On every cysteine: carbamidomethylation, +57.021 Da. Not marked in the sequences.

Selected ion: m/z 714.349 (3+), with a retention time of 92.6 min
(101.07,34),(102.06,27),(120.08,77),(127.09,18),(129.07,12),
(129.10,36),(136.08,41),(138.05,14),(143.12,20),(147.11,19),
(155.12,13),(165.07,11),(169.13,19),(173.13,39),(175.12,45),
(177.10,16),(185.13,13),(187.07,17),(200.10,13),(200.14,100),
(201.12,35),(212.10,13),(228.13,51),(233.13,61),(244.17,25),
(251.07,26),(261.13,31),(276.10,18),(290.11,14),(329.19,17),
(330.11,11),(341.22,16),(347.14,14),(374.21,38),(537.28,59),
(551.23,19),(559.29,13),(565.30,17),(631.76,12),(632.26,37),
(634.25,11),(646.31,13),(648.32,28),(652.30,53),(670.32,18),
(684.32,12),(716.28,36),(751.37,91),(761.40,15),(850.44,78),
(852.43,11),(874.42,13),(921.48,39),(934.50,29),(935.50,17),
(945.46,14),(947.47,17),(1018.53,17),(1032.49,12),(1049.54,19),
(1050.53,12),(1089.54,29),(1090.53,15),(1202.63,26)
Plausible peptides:
#1 M[Oxidation]ILGQSVEAM[Oxidation]QAVVDYAQR (confidence 0.99)
Modified residues: oxidation on M1 and oxidation on M10
Calculated mass: 2140.0293 Da
Matched intensity: 37%
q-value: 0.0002
Source protein: Uncharacterized protein (D9Q98_003643, A0A9D4TUF2)
Protein's organism: Chlorella vulgaris
Precursor neutral mass: 2140.025 Da
Explained peaks:
* 175.12 = y1
* 537.28 = y4
* 652.30 = y5
* 751.37 = y6
* 850.44 = y7
* 921.48 = y8
* 1049.54 = y9
* 261.13 = b2
* 374.21 = b3
* 559.29 = b5
* 233.13 = a2
* 347.14 = internal-AM[Oxidation]Q
* 101.07 = Imm-Q
* 102.06 = Imm-E
* 136.08 = Imm-Y

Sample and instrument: Derived from Chlorella vulgaris. The study compares protein extraction from the green alga Chlorella vulgaris by classical microwave treatment and by a self-developed spark discharge (plasma), and looks at protein modifications to judge which method is gentler. Proteins were recovered from the supernatant and the pellet, processed either directly after treatment or after 2 h incubation on ice. The sample: material: whole cells; treatment: spark discharge; extract: pellet; time: directly processed. The proteins were cleaved with trypsin. MS2 spectra: HCD, acquired on Q Exactive.